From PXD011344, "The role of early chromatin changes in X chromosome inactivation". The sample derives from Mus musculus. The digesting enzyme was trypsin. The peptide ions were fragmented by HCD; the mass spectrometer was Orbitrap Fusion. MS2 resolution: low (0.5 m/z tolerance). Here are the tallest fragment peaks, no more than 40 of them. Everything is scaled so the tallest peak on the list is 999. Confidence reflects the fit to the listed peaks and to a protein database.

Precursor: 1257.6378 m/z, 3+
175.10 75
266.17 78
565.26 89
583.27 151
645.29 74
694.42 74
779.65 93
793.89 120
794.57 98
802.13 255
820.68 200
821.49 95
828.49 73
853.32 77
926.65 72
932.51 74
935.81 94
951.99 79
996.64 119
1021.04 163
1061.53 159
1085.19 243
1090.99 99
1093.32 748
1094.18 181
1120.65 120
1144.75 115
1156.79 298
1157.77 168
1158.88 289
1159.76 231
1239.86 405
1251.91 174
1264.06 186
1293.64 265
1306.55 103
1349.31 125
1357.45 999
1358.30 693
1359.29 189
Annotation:
  175.10 y1
  932.51 y8
  1061.53 y9
  802.13 y14^2+
  1093.32 y20^2+
  1239.86 y23^2+
  266.17 b3
  565.26 b6
  694.42 b7
  1293.64 b13
  793.89 b16^2+
  926.65 b19^2+
  1085.19 b22^2+
  1264.06 b25^2+
  583.27 y5-H2O
  828.49 y7-NH3
  1251.91 prec-H2O^3+
Interpretation: AGHLDAEASGLRDPPVPPATTDPFLLAESDEAKVQR
ID confidence: probable
Modified residues: none
Formula: C164H260N46O56
Monoisotopic mass: 3769.8911 Da
Precursor error: +0.1 ppm
Matched intensity: 41%
Cleavages seen: 11 of 35
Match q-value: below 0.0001
Organism: Mus musculus
Precursor neutral mass: 3769.892 Da
Order not shown by the fragments: A1-H3, L4-A6, A8-D13, P14-V16, P17-A19, T20-D22, P23-L25, L26-A27, S29-Q35